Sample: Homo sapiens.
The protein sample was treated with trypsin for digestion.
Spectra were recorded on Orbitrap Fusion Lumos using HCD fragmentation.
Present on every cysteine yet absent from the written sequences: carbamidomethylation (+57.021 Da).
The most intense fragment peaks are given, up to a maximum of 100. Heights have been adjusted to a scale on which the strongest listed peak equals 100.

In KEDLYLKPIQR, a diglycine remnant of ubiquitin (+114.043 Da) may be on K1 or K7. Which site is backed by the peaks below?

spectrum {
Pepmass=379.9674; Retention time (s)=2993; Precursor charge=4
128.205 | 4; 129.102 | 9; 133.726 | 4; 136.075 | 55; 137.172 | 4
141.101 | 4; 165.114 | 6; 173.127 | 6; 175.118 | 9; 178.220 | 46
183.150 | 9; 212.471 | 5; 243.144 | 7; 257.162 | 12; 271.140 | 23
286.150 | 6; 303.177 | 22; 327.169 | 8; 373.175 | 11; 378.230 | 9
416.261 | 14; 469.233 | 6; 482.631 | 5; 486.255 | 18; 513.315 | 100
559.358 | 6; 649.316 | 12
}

Compatible with y5^2 at 378.230, b4 at 486.255 and b5 at 649.316: K7. Not compatible: K1. The modification sits at K7, so the peptide is KEDLYLK[GG]PIQR.

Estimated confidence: secure, 99%
Fragment annotation:
* 513.315 = y4
* 136.075 = imm Y
* 303.177 = y2
* 486.255 = b4
* 416.261 = y3
* 257.162 = y4^2
* 649.316 = b5
* 373.175 = b3
* 378.230 = y5^2
* 175.118 = y1
* 286.150 = y2-NH3
* 469.233 = b4-NH3